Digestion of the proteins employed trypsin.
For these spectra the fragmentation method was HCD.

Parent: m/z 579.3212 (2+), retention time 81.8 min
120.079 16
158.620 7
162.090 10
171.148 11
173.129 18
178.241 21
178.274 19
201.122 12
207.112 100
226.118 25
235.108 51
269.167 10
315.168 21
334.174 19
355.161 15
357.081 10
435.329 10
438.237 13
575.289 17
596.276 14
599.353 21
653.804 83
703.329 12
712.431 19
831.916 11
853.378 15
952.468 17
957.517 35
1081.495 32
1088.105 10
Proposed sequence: TVNMIVEVPR
Conf.: 0.90
PTMs: none
Molecular formula: C50H88N14O15S
Intensity explained: 19%
Bond coverage: 4 of 9
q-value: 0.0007
Measured neutral mass: 1156.628 Da
Fragment assignments: 173.13 = a2+; 201.12 = b2+; 315.17 = b3+; 599.35 = y5+; 712.43 = y6+; 957.52 = y8+